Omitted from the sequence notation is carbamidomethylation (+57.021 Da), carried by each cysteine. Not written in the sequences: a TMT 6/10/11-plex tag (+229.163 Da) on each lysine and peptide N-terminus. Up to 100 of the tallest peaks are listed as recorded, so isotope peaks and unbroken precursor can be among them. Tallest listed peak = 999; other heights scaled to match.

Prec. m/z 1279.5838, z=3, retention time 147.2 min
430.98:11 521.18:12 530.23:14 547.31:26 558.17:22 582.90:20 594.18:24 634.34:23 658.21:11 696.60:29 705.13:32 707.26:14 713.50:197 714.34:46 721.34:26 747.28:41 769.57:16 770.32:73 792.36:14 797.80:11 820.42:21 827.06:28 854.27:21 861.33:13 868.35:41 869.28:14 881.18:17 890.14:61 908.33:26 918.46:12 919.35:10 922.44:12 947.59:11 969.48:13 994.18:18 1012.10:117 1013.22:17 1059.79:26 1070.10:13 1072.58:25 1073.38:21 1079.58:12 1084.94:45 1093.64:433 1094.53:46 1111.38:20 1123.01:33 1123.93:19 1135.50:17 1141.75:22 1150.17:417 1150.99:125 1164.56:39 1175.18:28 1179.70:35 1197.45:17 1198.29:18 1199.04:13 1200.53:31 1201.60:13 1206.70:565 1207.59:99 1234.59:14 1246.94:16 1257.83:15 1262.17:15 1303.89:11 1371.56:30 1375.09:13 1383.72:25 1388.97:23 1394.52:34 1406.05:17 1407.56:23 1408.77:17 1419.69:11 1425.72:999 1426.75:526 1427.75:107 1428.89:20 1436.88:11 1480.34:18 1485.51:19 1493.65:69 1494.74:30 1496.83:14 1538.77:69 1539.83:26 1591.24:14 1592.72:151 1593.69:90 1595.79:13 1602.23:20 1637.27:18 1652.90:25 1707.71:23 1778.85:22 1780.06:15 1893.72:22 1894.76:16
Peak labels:
| m/z | ion |
|---|---|
| 547.31 | y5+ |
| 634.34 | y6+ +S |
| 721.34 | y7+ +S |
| 868.35 | y8+ +F |
| 1072.58 | y10+ +GF |
| 1200.53 | y11+ +Q |
| 1425.72 | y13+ +PQ |
| 713.50 | y13++ |
| 1538.77 | y14+ +I |
| 1123.01 | y20++ |
| 1164.56 | b8+ |
| 1394.52 | b10+ +DD |
| 1493.65 | b11+ +V |
| 1592.72 | b12+ +V |
| 1707.71 | b13+ +D |
| 1778.85 | b14+ +A |
| 1893.72 | b15+ +D |
| 1012.10 | b16++ +E |
| 1093.64 | b17++ +Y |
| 1150.17 | b18++ +L |
| 1206.70 | b19++ +I |
| 1602.23 | b26++ |
| 869.28 | y8+ 13C |
| 1201.60 | y11+ 13C |
| 1426.75 | y13+ 13C |
| 1494.74 | b11+ 13C |
| 1539.83 | y14+ 13C |
| 1593.69 | b12+ 13C |
| 1894.76 | b15+ 13C |
Match: ALMDEEDMDDVVDADEYLIPQQGFFSSPSTSR - very strong, 99%
Mods: only the fixed ones | Formula: C162[13C]4H251N38[15N]O61S2 | Calculated monoisotopic mass: 3835.7284 Da | Bonds covered: 17 of 31 | Organism: Homo sapiens | Observed mass: 3835.730 Da | Residues whose order the peaks leave open: A1-M8, P20-Q21, G23-F24, P28-R32

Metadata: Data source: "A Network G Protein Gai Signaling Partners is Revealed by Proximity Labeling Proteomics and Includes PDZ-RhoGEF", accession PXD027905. Material from Homo sapiens was analysed. The study used BioID2 proximity labeling in intact cells to find proteins that selectively interact with the GTP-bound (active) form of Gαi1. Biotinylated proteins from cells expressing BioID2-tagged Gαi1 constructs, including a constitutively active mutant, were compared by TMT 10-plex quantitative proteomics. All conditions are multiplexed in one pooled, fractionated sample. Protease for the digest: trypsin. Spectra were recorded on Orbitrap Fusion using CID fragmentation. Fragment m/z values are accurate only to about 0.5.